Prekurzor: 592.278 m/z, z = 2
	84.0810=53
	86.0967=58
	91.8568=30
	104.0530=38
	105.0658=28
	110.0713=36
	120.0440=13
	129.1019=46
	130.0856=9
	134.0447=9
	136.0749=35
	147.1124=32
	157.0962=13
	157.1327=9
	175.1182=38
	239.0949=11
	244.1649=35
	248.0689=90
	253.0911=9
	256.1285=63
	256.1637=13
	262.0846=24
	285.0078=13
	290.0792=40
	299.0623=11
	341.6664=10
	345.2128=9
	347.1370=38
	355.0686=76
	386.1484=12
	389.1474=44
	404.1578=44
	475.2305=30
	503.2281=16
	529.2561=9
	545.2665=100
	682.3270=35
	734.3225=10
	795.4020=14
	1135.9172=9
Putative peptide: C(+57.02)EVLHPGSER
Probability correct: 99%
PTMs: carbamidomethylation on C1; Elemental formula: C48H78N16O17S; Bonds covered: 5 of 9; Neutral mass: 1182.541 Da; Order taken from the database: C1-E2, P6-E9
Marked peaks:
y5	545.27
L/I immonium	86.10
b3	389.15
b2	290.08
y1	175.12
H immonium	110.07
y6	682.33
a2	262.08
y7	795.40
y6++	341.67

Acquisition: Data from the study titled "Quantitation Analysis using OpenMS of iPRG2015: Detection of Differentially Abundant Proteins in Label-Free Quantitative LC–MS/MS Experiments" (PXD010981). The sample material stems from Saccharomyces cerevisiae. The sample: strain: S288c (ATCC 204508); material: tryptic digest of whole cells with spiked-in protein digests; spike-in mixture: sample 1. Proteolysis: trypsin. How were the spectra acquired? On Q Exactive, using HCD.